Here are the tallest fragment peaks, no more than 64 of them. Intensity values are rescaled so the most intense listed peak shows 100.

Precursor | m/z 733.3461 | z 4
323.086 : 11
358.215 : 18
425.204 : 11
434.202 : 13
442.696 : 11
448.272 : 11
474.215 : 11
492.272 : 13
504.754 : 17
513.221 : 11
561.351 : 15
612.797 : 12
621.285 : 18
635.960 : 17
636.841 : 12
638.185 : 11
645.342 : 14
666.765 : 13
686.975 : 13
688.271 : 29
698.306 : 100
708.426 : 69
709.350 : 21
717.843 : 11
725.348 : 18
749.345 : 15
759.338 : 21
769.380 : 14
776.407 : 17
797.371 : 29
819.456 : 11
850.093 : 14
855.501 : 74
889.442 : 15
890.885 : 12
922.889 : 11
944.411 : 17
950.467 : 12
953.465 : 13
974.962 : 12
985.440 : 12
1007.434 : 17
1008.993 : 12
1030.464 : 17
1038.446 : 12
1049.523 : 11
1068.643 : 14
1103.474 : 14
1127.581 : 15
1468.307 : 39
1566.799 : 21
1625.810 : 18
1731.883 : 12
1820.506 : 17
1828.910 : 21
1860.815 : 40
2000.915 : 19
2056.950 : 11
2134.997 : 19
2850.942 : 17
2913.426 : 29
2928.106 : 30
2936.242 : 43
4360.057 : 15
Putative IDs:
  HYGPGWVSM(ox)ANAGKDTN(deam)GSQFFITTVK [0.70]
  HYGPGWVSM(ox)AN(deam)AGKDTNGSQFFITTVK [0.10]
Too few site-determining ions to place the modification firmly.
Fragment ions for the leading candidate: 698.306 = b6+, 855.501 = y7+, 708.426 = y6+, 1860.815 = b18+, 797.371 = b7+, 1828.910 = y17+, 1625.810 = y15-H2O+, 561.351 = y5+, 769.380 = a7+, 1103.474 = b21-NH3++, 492.272 = y8++, 950.467 = y18++, 1038.446 = b20++, 448.272 = y4+

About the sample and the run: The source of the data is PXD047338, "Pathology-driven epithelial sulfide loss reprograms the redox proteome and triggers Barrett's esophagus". Source organism: Homo sapiens. Sample details: material: esophageal biopsy. Digestion was done with trypsin. Source instrument: timsTOF Pro 2.